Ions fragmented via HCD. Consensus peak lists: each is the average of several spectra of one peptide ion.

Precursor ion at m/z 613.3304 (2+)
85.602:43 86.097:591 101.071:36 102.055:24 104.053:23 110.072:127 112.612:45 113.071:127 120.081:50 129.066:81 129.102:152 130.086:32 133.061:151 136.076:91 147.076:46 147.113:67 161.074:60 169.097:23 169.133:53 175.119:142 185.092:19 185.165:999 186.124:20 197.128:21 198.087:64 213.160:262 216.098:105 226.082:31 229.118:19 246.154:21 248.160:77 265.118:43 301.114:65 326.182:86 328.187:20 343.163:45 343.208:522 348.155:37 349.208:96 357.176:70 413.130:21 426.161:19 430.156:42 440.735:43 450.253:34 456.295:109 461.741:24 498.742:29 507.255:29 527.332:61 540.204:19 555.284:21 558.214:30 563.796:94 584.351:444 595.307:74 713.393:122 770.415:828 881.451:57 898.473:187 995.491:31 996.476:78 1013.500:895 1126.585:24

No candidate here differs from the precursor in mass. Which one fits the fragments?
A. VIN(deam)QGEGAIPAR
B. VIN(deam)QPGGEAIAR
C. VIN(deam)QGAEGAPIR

A (VIN(deam)QGEGAIPAR). How many b and y ions does each candidate match? 15 for A, 10 for B and 11 for C.

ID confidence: 0.99
Ion assignments: 175.119 [y1] | 246.154 [y2] | 343.208 [y3] | 456.295 [y4] | 527.332 [y5] | 584.351 [y6] | 713.393 [y7] | 770.415 [y8] | 898.473 [y9] | 1013.500 [y10] | 507.255 [y10++] | 1126.585 [y11] | 563.796 [y11++] | 213.160 [b2] | 328.187 [b3] | 326.182 [y3-NH3] | 881.451 [y9-NH3] | 440.735 [y9-H2O++] | 995.491 [y10-H2O] | 996.476 [y10-NH3] | 498.742 [y10-NH3++] | 555.284 [y11-NH3++] | 185.165 [a2] | 129.066 [internal-GA] | 169.097 [internal-PA] | 229.118 [internal-IN(deam)] | 301.114 [internal-N(deam)QG] | 357.176 [internal-IN(deam)Q] | 430.156 [internal-N(deam)QGE] | 86.097 [imm L/I] | 101.071 [imm Q] | 102.055 [imm E]